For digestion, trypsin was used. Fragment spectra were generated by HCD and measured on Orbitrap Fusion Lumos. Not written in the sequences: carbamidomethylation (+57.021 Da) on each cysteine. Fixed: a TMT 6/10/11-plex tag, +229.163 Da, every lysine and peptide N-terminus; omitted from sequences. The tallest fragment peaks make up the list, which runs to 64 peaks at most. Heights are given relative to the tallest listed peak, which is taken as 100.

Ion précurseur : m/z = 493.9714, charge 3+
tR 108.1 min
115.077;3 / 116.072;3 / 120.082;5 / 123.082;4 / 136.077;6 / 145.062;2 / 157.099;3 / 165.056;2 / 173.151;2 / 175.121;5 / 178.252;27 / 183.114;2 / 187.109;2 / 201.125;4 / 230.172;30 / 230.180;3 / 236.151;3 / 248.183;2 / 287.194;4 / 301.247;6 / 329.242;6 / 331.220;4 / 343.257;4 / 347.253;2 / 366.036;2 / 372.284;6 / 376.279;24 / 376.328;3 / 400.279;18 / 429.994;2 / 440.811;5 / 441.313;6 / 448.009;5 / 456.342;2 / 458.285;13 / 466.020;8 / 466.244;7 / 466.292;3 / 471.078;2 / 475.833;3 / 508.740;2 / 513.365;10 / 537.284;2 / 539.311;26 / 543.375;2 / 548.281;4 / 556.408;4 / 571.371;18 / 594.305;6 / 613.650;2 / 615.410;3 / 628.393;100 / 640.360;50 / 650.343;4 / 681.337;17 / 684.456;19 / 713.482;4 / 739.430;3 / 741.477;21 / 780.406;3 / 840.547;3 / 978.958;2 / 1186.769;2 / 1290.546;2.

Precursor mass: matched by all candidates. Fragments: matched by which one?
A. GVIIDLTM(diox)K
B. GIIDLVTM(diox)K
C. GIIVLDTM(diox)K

Option B, GIIDLVTM(diox)K.

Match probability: 0.90
Explained peaks:
183.114  int(VT-H2O)
201.125  int(VT)
230.172  intact tag
287.194  b1+
372.284  a2+
376.279  y1+
400.279  b2+
513.365  b3+
539.311  y2+
628.393  b4+
640.360  y3+
713.482  a5+
739.430  y4+
741.477  b5+
840.547  b6+